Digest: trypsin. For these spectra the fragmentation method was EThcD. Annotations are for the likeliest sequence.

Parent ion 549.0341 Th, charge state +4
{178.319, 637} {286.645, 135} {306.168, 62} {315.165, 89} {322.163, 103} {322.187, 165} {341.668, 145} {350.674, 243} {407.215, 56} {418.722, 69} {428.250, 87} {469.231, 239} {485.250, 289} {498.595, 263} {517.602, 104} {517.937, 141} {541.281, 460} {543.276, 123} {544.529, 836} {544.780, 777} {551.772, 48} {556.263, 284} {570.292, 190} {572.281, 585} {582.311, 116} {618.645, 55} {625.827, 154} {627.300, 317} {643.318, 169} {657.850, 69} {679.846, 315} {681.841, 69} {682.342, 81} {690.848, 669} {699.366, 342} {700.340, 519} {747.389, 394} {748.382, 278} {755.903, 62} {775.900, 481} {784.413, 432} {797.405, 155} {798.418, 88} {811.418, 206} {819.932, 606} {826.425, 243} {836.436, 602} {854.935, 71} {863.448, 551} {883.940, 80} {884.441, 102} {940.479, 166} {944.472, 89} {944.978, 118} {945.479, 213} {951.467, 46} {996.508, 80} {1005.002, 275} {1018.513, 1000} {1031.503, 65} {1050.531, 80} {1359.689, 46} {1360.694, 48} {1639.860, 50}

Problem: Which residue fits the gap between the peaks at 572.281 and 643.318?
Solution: The spacing comes out at 71.037. That corresponds to alanine (A), residue mass 71.037.

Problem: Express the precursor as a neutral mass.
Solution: 2192.107 Da = 4 × (m/z − 1.00728).

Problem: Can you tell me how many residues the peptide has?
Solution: Residues: 19.

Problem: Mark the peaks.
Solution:
y4^2+: 286.65
z2: 306.17
c3: 315.17
y5^2+: 322.16
y2: 322.19
y6-18^2+: 341.67
y6^2+: 350.67
y7^2+: 407.22
c7^2+: 418.72
c4: 428.25
z3: 469.23
y3: 485.25
b13^3+: 498.60
b14^3+: 517.60
b14^3+ isotope: 517.94
b15^3+: 541.28
c5: 543.28
precursor-18^4+: 544.53
precursor-17^4+: 544.78
z4: 556.26
b16^3+: 570.29
y4: 572.28
c10^2+: 582.31
c11^2+: 625.83
z5: 627.30
y5: 643.32
z12^2+: 679.85
b12-18^2+: 681.84
b12-18^2+ isotope: 682.34
b12^2+: 690.85
y6: 700.34
b13^2+: 747.39
z13^2+: 748.38
c13^2+: 755.90
b14^2+: 775.90
c14^2+: 784.41
z7: 797.41
z7+1: 798.42
b15^2+: 811.42
c15^2+: 819.93
z14^2+: 826.43
c7: 836.44
b16^2+: 854.94
c16^2+: 863.45
z15^2+: 883.94
z15^2+ isotope: 884.44
z16^2+: 940.48
z8: 944.47
c17^2+: 944.98
z8+1: 945.48
c8: 951.47
z17^2+: 1005.00
c18^2+: 1018.51
z9: 1031.50
c9: 1050.53
z12+1: 1359.69
z12+1 isotope: 1360.69

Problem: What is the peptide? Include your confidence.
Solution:
1. APELDRHDVLSFLGASYFR, probability 98%

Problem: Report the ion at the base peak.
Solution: It is c18^2+ at m/z 1018.513: the first 18 residues (APELDRHDVLSFLGASYF), charge 2+.

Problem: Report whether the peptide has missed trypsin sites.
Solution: 1 missed, following R6.

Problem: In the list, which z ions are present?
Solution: z2, z3, z4, z5, z7, z8, z9, z12, z13, z14, z15, z16 and z17.